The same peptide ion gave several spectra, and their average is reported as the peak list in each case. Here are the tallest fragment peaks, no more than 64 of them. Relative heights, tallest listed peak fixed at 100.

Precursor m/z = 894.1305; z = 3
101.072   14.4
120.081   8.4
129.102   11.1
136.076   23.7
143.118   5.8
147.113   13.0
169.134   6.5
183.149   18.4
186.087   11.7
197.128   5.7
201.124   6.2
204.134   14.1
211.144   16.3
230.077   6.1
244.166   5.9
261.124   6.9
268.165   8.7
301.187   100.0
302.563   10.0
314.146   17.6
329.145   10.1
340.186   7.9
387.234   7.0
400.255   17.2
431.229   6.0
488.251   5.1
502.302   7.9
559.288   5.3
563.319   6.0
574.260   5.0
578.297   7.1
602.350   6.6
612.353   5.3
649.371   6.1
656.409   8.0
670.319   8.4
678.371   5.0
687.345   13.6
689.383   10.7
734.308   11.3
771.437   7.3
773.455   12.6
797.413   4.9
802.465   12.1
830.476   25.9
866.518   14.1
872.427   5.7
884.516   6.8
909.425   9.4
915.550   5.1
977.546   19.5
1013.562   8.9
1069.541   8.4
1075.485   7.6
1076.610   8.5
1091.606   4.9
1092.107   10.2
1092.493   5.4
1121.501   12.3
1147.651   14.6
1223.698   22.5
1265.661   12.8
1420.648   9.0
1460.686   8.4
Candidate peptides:
1) ANQPYINAGYVNDIAVFGPLYVPGK, 0.99
Mods: none
Formula: C126H186N30O35
Intensity explained: 65%
Stretches of unproven order: A1-N2, P4-Y5, N7-A8, G9-D13, P19-L20
Ions assigned:
y1	147.113
y2	204.134
y3	301.187
y4	400.255
y5	563.319
y7	773.455
y7(2+)	387.234
y8	830.476
y9	977.546
y10	1076.610
y11	1147.651
b2	186.087
b3	314.146
b5	574.260
b6	687.345
b8	872.427
b13	1420.648
y1-H2O	129.102
b6-NH3	670.319
b10-NH3	1075.485
VP-CO internal	169.134
PL-CO internal	183.149
VP internal	197.128
PL internal	211.144
ND internal	230.077
PY internal	261.124
GPL internal	268.165
VND internal	329.145
GPLY internal	431.229
PYIN internal	488.251
PYINA internal	559.288
immonium Q	101.072
immonium F	120.081
immonium Y	136.076

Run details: The origin of the sample is Escherichia coli. Peptides were fragmented with HCD.